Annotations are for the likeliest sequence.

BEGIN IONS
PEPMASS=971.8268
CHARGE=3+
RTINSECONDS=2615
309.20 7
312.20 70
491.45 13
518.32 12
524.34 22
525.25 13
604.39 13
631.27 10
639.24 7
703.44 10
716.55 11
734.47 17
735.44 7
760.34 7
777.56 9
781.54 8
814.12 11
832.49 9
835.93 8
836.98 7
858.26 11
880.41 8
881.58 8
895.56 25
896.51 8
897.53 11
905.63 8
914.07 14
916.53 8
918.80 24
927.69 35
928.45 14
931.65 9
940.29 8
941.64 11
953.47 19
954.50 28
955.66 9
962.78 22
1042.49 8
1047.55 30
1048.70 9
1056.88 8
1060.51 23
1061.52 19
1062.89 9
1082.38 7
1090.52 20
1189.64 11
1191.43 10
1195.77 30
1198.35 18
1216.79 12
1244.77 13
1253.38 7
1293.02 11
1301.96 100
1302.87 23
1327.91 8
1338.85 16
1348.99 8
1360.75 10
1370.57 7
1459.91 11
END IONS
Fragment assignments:
mz,ion
312.20,y2
518.32,b4
524.34,y4
734.47,y6
735.44,y6 M+1
777.56,b13++
832.49,y22+++
897.53,y7
914.07,b24+++
927.69,y16++ or b17++
931.65,b8
1060.51,y8
1061.52,y8 M+1
1090.52,b19++
1189.64,b10
1195.77,b21++
1216.79,y10
1301.96,b23++
1360.75,y12
1370.57,b24++
1459.91,y13
Likeliest peptide: DRFVTALKEEHQVGSGVYYPIPN[+0.9840]HR
P(correct): 0.98
Alternative assignments: none
Mods: deamidation on N23 | Elemental formula: C131H197N37O39 | Monoisotopic mass: 2912.4569 Da | Matched intensity: 47% | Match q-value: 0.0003 | Neutral mass: 2912.459 Da | Order not fixed by the main ion series: D1-F3, T5-K8, H11-Q12, G14-S15, G16-V17, P20-I21, P22-N23

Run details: Sample source (organism): Cutibacterium granulosum DSM 20700. Cleavage enzyme: trypsin. Fragmentation by CID; spectra measured on Orbitrap Fusion Lumos. Expect fragment mass errors of up to 0.5 m/z.